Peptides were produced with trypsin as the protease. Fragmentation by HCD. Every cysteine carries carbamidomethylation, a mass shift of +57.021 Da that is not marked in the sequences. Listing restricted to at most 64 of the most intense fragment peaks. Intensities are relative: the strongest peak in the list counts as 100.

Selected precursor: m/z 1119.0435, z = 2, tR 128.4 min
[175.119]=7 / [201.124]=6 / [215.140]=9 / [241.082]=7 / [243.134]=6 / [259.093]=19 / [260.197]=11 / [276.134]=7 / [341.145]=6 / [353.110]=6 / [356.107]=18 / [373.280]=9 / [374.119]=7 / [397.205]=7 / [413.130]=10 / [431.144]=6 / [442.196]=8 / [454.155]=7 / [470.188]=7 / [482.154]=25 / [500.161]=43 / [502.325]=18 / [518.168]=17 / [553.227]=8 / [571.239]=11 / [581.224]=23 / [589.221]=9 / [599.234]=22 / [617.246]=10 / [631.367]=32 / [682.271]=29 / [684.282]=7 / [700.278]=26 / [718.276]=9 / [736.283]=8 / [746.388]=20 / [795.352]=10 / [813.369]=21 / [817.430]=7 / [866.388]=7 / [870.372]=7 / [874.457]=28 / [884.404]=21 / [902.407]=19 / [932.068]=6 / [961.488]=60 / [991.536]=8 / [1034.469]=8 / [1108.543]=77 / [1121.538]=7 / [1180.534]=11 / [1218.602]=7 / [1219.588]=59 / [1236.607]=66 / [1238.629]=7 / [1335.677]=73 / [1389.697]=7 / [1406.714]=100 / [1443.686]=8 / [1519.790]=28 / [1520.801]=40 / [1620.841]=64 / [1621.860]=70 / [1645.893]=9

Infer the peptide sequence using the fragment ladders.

The uncharged mass of the precursor at m/z 1119.0435 (2+) is 2236.072 Da.

y series, reading in from the C-terminus, initial value water plus a proton (19.018):
y2 260.197: +241.179 = a mass that would fit K + L/I
y3 373.280: +113.083 = L/I
y4 502.325: +129.045 = E
y5 631.367: +129.042 = E
y6 746.388: +115.021 = D
y7 817.430: +71.042 = A
y8 874.457: +57.027 = G
y9 961.488: +87.031 = S
y10 1108.543: +147.055 = F
y11 1236.607: +128.064 = Q
y12 1335.677: +99.070 = V
y13 1406.714: +71.037 = A
y14 1519.790: +113.076 = L/I
y15 1620.841: +101.051 = T
Gap between the last y ion and the whole peptide (MH+): 616.24 = a stretch that the mass alone does not identify

Here is the b series, read from the N-terminus and starting from a proton (1.007):
b2 259.093: +258.086 = a gap consistent with E + E
b3 374.119: +115.026 = D
b4 431.144: +57.025 = G
b5 518.168: +87.024 = S
b6 617.246: +99.078 = V
b7 718.276: +101.030 = T
b9 902.407: +184.131 = a mass that would fit A + L/I

Reading, N- to C-terminus: <258.086>DGSVTLAVQFSGADEEL<241.179> (unresolved stretches are given as masses). Mass does not tell L from I, so L stands for either.

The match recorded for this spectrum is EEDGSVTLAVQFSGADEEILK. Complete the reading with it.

- EE: calculated 258.085, observed 258.086
- LK: calculated 241.179, observed 241.179
Calculated mass 2236.075 Da; observed 2236.072 Da.

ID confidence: 99%
Explained peaks: 260.197 (y2 +LK); 373.280 (y3 +I); 502.325 (y4 +E); 631.367 (y5 +E); 746.388 (y6 +D); 817.430 (y7 +A); 874.457 (y8 +G); 961.488 (y9 +S); 1108.543 (y10 +F); 1236.607 (y11 +Q); 1335.677 (y12 +V); 1406.714 (y13 +A); 1519.790 (y14 +L); 1620.841 (y15 +T); 259.093 (b2 +EE); 374.119 (b3 +D); 431.144 (b4 +G); 518.168 (b5 +S); 617.246 (b6 +V); 718.276 (b7 +T); 902.407 (b9 +LA); 1218.602 (y11-H2O); 1219.588 (y11-NH3); 1389.697 (y13-NH3); 241.082 (b2-H2O); 356.107 (b3-H2O); 413.130 (b4-H2O); 500.161 (b5-H2O); 599.234 (b6-H2O); 700.278 (b7-H2O); 813.369 (b8-H2O); 884.404 (b9-H2O); 201.124 (VT internal); 215.140 (TL internal); 243.134 (EI internal); 276.134 (QF internal); 1520.801 (y14 iso1)